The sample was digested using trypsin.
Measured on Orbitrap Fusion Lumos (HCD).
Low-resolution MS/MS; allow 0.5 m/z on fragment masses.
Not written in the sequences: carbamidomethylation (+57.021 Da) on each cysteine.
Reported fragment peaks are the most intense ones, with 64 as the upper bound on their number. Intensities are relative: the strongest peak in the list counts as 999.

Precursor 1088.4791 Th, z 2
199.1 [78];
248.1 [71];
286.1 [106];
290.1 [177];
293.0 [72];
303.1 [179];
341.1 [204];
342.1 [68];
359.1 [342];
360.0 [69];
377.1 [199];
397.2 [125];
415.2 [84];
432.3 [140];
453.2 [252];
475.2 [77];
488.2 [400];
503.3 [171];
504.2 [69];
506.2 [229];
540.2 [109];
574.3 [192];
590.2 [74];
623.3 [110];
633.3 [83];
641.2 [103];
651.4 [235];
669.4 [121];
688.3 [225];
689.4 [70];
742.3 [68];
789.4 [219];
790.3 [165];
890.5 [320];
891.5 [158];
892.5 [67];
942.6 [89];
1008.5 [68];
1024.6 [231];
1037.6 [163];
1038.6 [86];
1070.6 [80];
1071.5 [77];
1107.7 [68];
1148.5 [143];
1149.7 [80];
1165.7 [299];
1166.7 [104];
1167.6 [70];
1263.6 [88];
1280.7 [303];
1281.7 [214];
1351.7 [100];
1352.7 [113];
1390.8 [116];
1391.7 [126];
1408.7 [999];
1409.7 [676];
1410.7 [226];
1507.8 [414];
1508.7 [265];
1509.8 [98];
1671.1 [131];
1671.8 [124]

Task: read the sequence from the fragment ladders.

The precursor has m/z 1088.4791 and charge 2+, which gives a neutral mass of 2174.944 Da.

In the y series, reading runs from the C-terminus and begins at water plus a proton (19.018):
y 303.1: +284.1 = possibly F + H, or H + M(+15.99), or K/Q + R (order not shown)
y 432.3: +129.2 = E
y 503.3: +71.0 = A
y 574.3: +71.0 = A
y 688.3: +114.0 = N
y 789.4: +101.1 = T
y 890.5: +101.1 = T
y 1037.6: +147.1 = F
y 1165.7: +128.1 = K/Q
y 1280.7: +115.0 = D
y 1351.7: +71.0 = A
y 1408.7: +57.0 = G
y 1507.8: +99.1 = V
y 1671.1: +163.3 = Y
Step from the last y ion to MH+: 504.9 = a gap (residues unknown)

Reading the b ions from the N-terminus, with a proton (1.007) as the start:
b 377.1: +376.1 = a gap (residues unknown)
b 506.2: +129.1 = E
b 669.4: +163.2 = Y

That gives <gap 376.1>EYVGAD(K/Q)FTTNAAE<gap 284.1>; these steps do not settle the rest.

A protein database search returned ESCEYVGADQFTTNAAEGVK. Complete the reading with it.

376.1 = ESC[+57.0215] (calculated 376.105)
284.1 = GVK (calculated 284.185)
Its calculated mass is 2174.943 Da, and the precursor gives 2174.944.

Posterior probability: 99%
Marked peaks: 199.1 b2-H2O, 286.1 y3-NH3, 303.1 y3, 359.1 b3-H2O, 360.0 b3-H2O 13C, 377.1 b3, 415.2 y4-NH3, 432.3 y4, 488.2 b4-H2O, 503.3 y5, 504.2 y5 13C, 506.2 b4, 574.3 y6, 641.2 a5 or y12++, 651.4 b5-H2O, 669.4 b5, 688.3 y7, 689.4 y7 13C, 789.4 y8, 890.5 y9, 891.5 y9 13C, 1037.6 y10, 1038.6 y10 13C, 1148.5 y11-NH3, 1149.7 y11-NH3 13C, 1165.7 y11, 1166.7 y11 13C, 1263.6 y12-NH3, 1280.7 y12, 1281.7 y12 13C, 1351.7 y13, 1390.8 y14-H2O, 1391.7 y14-NH3, 1408.7 y14, 1409.7 y14 13C, 1507.8 y15, 1508.7 y15 13C, 1671.1 y16